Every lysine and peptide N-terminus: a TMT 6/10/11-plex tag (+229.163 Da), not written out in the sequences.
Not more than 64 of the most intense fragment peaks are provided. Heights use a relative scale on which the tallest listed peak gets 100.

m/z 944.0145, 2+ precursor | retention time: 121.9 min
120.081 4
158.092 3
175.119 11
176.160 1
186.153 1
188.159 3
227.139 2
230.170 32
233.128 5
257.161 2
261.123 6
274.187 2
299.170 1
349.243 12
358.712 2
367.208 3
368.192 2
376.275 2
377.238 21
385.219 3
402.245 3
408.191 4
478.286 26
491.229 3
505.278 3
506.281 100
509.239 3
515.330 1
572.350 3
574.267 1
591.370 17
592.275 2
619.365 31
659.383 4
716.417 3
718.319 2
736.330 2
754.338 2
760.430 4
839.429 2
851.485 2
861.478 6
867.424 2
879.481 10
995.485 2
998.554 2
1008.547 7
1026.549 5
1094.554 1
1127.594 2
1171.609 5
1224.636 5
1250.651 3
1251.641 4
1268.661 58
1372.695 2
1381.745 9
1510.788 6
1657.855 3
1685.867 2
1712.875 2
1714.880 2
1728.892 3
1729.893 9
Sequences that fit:
- FEIPYFTTSGIQVR, 99%
Modifications: only the fixed ones
Elemental formula: C86[13C]4H136N19[15N]O24
Precursor mass error: +0.2 ppm
Observed mass: 1886.014 Da
Peak labels:
120.081	Imm-F
158.092	y1-NH3
175.119	y1
230.170	whole tag
233.128	internal-PY-CO
257.161	y2-NH3
261.123	internal-PY
274.187	y2
299.170	internal-GIQ
349.243	a1
377.238	b1
385.219	y3-NH3
402.245	y3
408.191	internal-PYF
478.286	a2
506.281	b2
509.239	internal-PYFT
515.330	y4
572.350	y5
591.370	a3
619.365	b3
659.383	y6
716.417	b4
760.430	y7
851.485	a5
861.478	y8
879.481	b5
998.554	a6
1008.547	y9
1026.549	b6
1127.594	b7
1171.609	y10
1250.651	y11-H2O
1251.641	y11-NH3
1268.661	y11
1372.695	b10
1381.745	y12
1510.788	y13

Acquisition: The sample material stems from Drosophila melanogaster. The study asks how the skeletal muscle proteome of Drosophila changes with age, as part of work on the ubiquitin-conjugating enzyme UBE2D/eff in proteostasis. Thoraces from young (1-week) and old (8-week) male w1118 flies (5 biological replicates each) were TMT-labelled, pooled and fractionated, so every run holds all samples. The sample: run type: fraction series; strain: w1118; material: thorax (skeletal muscle), male; mixed conditions: age 1 week and 8 weeks; fraction: 10. Digestion enzyme: trypsin. Run on Orbitrap Fusion, fragmented with HCD.